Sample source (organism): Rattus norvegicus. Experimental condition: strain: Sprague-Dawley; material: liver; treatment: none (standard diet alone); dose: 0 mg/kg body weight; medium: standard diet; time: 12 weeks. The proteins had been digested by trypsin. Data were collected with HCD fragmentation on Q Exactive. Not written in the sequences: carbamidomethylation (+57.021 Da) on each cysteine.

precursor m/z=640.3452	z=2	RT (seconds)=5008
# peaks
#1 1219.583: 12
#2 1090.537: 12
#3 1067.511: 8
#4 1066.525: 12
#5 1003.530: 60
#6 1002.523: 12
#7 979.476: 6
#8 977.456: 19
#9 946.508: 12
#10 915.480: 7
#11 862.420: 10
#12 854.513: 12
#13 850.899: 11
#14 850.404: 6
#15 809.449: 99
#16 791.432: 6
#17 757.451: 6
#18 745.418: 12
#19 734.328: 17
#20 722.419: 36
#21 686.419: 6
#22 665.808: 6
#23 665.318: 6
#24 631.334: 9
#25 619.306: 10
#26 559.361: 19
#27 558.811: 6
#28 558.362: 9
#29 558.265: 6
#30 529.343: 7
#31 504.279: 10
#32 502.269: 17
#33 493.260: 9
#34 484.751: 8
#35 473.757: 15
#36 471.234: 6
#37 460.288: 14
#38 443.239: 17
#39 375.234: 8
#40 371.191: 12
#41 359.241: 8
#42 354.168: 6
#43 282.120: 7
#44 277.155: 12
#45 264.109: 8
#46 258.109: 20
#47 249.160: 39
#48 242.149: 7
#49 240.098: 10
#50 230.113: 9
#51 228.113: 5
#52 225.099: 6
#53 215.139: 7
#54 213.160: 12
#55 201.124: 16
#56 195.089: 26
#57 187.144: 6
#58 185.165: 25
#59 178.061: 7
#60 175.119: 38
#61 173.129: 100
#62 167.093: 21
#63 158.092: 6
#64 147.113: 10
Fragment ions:
175.12  y1
359.24  y3
460.29  y4
559.36  y5
722.42  y6
809.45  y7
946.51  y8
473.76  y8(2+)
1003.53  y9
502.27  y9(2+)
558.81  y10(2+)
277.16  b2
471.23  b4
558.27  b5
158.09  y1-NH3
791.43  y7-H2O
493.26  y9-H2O(2+)
249.16  a2
443.24  a4
631.33  precursor-H2O(2+)
167.09  int. GH-CO
173.13  int. VT-CO
195.09  int. GH
201.12  int. VT
225.10  int. HS
264.11  int. GHS-H2O
282.12  int. GHS
Candidates, best first:
  YLGHSYVTAIR | 0.99
Elemental formula: C59H90N16O16; Calculated mass: 1278.6721 Da; Mass error: +2.9 ppm; Explained intensity: 63%; Bond coverage: 9 of 10; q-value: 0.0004; Observed mass: 1278.676 Da; Specificity: one end was not made by the enzyme